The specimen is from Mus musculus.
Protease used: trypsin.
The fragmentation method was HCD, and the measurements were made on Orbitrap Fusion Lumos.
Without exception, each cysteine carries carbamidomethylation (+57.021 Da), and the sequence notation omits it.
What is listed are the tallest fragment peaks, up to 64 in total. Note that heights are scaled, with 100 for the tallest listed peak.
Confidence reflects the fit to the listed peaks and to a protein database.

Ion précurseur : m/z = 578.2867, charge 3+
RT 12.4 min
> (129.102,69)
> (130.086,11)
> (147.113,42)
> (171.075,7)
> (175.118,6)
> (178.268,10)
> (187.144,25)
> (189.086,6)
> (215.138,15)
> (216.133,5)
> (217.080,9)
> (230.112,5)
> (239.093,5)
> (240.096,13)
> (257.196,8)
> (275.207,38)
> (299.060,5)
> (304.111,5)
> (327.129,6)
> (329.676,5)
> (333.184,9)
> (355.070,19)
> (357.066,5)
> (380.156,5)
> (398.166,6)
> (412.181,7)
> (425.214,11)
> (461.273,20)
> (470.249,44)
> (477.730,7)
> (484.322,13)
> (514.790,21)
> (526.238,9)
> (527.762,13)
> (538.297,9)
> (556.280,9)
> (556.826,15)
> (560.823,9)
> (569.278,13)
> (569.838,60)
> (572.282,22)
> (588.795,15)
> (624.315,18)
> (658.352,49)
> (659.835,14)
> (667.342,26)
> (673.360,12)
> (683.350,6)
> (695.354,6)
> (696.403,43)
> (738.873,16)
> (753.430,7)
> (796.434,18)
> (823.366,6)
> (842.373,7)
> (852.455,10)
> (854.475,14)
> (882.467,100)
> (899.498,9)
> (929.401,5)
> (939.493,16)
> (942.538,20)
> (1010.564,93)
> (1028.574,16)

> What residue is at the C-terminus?
Arginine, symbol R.

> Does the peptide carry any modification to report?
No, none to report.

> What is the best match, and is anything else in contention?
QQSAAASTDSKPIDASR, probability 0.99

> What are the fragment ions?
y1 +R = 175.118, y3 +AS = 333.184, y6 +PID = 658.352, y6^2+ = 329.676, y11^2+ = 588.795, y12^2+ +A = 624.315, y13^2+ +A = 659.835, y14^2+ +A = 695.354, y15^2+ +S = 738.873, b2-NH3 = 240.096, b3-NH3 = 327.129, b4-NH3 = 398.166, b9-H2O = 842.373, b10-H2O = 929.401, precursor-H2O^3+ = 572.282

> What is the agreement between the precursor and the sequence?
Theoretical m/z = 578.2869, thus error = -0.3 ppm.